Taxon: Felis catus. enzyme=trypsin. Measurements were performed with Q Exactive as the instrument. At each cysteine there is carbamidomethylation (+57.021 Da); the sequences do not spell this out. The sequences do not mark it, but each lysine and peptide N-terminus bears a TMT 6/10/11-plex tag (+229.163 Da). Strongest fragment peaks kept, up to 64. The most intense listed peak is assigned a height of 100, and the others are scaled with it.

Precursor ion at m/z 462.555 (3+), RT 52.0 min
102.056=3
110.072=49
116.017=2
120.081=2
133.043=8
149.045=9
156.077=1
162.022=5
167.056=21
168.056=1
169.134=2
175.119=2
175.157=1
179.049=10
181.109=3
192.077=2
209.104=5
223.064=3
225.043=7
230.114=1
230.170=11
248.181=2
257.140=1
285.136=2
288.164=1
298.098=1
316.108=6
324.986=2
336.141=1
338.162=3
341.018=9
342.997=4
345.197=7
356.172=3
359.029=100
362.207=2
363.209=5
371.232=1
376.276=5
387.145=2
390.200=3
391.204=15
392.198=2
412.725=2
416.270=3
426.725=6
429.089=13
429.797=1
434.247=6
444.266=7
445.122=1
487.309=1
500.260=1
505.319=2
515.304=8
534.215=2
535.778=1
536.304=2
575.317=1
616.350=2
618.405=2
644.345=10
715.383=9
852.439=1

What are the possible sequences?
{"DVAEAHFAHC": "99%"}

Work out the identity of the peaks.
immonium E 102.056
immonium H 110.072
immonium F 120.081
immonium C(cam) 133.043
y1 179.049
cleaved tag 230.170
y2-H2O 298.098
y2 316.108
y5++ 336.141
b1 345.197
internal-AHF 356.172
y3 387.145
a2 416.270
b6++ 426.725
b2 444.266
a3 487.309
b7++ 500.260
b3 515.304
y4 534.215
b8++ 535.778
a4 616.350
b4 644.345
b5 715.383
b6 852.439